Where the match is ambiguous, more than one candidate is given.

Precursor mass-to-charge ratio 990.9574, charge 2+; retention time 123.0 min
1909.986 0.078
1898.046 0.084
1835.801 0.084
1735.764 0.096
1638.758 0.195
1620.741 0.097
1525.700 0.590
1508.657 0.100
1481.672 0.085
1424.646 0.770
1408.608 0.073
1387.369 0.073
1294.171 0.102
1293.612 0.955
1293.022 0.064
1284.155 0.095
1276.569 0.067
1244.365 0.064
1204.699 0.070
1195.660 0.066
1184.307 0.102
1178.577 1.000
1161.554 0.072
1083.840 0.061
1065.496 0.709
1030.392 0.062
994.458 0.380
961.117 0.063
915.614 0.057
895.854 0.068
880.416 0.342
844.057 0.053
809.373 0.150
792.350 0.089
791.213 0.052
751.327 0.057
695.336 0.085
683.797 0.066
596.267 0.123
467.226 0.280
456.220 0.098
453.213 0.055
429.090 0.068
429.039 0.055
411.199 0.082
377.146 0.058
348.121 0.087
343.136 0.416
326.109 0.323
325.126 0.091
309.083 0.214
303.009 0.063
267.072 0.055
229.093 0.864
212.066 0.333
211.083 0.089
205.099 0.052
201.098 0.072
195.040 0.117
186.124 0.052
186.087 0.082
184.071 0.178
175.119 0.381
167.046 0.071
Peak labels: y1 at 175.119 | int AN at 186.087 | a2 at 201.098 | b2-18 at 211.083 | b2-17 at 212.066 | b2 at 229.093 | b3-18 at 325.126 | b3-17 at 326.109 | b3 at 343.136 | int TMD at 348.121 | b4 at 456.220 | y3 at 467.226 | y4 at 596.267 | y5 at 695.336 | y6-17 at 792.350 | y6 at 809.373 | y7 at 880.416 | y8 at 994.458 | y9 at 1065.496 | y10-17 at 1161.554 | y10 at 1178.577 | y11-17 at 1276.569 | y11 at 1293.612 | y12 at 1424.646 | y13-17 at 1508.657 | y13 at 1525.700
Match: NNNLTMDLANANVEYER (confidence 99%)
Formula: C81H129N25O31S
Calculated mass: 1979.9007 Da
Error: -0.2 ppm
Protein: Rootletin (MGAL_10B030738, A0A8B6DTX0)
Protein positions: 1117-1133
Protein's organism: Mytilus galloprovincialis
Neutral mass: 1979.900 Da
Residues the ladder does not order: Y15-E16

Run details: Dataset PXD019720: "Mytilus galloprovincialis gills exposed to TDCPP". In terms of species, the sample is from Mytilus galloprovincialis. Sample conditions: run type: fraction series; material: gills; mixed conditions: control, solvent control (acetone) and TDCPP 10 µg/L at 7 and 28 days; extract: high pH reversed-phase peptide fraction; fraction: fraction 1. Digest: trypsin. Spectra were acquired on LTQ Orbitrap Elite.